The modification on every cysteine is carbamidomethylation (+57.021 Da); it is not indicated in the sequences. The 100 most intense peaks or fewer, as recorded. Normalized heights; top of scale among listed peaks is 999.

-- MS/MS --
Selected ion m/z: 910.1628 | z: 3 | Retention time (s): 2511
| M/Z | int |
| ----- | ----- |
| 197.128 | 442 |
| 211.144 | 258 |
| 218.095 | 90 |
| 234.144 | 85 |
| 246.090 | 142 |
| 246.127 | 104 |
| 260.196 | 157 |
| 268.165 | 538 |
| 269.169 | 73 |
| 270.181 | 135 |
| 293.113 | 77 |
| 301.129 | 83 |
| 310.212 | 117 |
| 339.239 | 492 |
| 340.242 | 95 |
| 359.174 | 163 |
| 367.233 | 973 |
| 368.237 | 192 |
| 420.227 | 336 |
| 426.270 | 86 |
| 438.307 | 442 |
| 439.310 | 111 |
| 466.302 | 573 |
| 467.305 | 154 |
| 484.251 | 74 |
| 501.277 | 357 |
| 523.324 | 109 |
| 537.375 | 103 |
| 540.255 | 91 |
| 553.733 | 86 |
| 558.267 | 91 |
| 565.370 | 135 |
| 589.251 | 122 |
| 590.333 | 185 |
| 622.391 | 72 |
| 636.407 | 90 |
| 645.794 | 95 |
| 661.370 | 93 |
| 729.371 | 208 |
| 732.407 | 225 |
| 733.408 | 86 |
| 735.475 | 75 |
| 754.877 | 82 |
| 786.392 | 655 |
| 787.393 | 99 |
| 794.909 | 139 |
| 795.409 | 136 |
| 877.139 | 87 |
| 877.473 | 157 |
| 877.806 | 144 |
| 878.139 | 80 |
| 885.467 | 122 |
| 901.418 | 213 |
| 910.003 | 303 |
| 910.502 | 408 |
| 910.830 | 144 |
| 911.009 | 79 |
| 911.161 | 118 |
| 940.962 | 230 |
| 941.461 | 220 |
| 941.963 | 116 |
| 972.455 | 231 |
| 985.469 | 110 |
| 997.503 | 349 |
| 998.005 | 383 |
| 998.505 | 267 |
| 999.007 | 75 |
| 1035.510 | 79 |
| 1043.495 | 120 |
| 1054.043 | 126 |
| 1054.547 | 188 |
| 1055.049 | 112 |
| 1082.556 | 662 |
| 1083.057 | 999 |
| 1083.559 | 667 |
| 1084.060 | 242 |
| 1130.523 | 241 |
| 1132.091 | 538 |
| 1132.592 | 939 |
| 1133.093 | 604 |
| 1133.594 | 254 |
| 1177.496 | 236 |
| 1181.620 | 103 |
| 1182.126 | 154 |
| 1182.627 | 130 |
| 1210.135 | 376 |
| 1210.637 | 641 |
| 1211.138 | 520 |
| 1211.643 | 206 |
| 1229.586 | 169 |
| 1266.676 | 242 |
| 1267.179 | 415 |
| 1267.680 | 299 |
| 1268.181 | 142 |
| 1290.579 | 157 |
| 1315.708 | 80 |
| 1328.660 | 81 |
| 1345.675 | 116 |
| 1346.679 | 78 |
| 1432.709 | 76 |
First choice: VPLGVVGIIYESRPNVTSDAAGLCIK
Reliability: 99%
Other possibilities: none found
Modified residues: only the fixed ones; Chemical formula: C121H202N32O37S; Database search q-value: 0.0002; Source protein: Gamma-glutamyl phosphate reductase (proA, F4LRA8); Taxon: Tepidanaerobacter acetatoxydans; Neutral mass: 2727.467 Da; Residues whose order the peaks leave open: Y10-E11, S12-R13, P14-V16, T17-D19, G22-L23, I25-K26
Ion assignments: b2 at 197.128 | y2 at 260.196 | int PLG at 268.165 | int PLG+i at 269.169 | int LGV at 270.181 | b3 at 310.212 | a4 at 339.239 | a4+i at 340.242 | b4 at 367.233 | b4+i at 368.237 | y3 at 420.227 | a5 at 438.307 | a5+i at 439.310 | b5 at 466.302 | b5+i at 467.305 | int PLGVVG at 523.324 | a6 at 537.375 | b6 at 565.370 | y5 at 590.333 | b7 at 622.391 | y6 at 661.370 | y7 at 732.407 | y7+i at 733.408 | b8 at 735.475 | y15-NH3^2 at 786.392 | y15^2 at 794.909 | y15^2+i at 795.409 | y25^3 at 877.139 | y25^3+i at 877.473 | y25^3+2i at 877.806 | y25^3+3i at 878.139 | y17^2 at 940.962 | y17^2+i at 941.461 | y17^2+2i at 941.963 | y18^2 at 997.503 | y18^2+i at 998.005 | y18^2+2i at 998.505 | y18^2+3i at 999.007 | y10 at 1035.510 | y19^2 at 1054.043 | y19^2+i at 1054.547 | y19^2+2i at 1055.049 | y20^2 at 1082.556 | y20^2+i at 1083.057 | y20^2+2i at 1083.559 | y20^2+3i at 1084.060 | y21^2 at 1132.091 | y21^2+i at 1132.592 | y21^2+2i at 1133.093 | y21^2+3i at 1133.594 | y22^2 at 1181.620 | y22^2+i at 1182.126 | y22^2+2i at 1182.627 | y23^2 at 1210.135 | y23^2+i at 1210.637 | y23^2+2i at 1211.138 | y23^2+3i at 1211.643 | y24^2 at 1266.676 | y24^2+i at 1267.179 | y24^2+2i at 1267.680 | y24^2+3i at 1268.181 | y13-NH3 at 1328.660 | y13 at 1345.675 | y13+i at 1346.679

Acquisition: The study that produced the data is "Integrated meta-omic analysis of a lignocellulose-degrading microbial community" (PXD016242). Sample details: organism: SEM1b microbial consortium (Ruminiclostridium thermocellum, Coprothermobacter proteolyticus, Methanothermobacter thermautotrophicus and others); material: cells from culture; medium: spruce cellulose medium; time: 13 h. Proteins were digested with trypsin. Data were collected with HCD fragmentation on Q Exactive.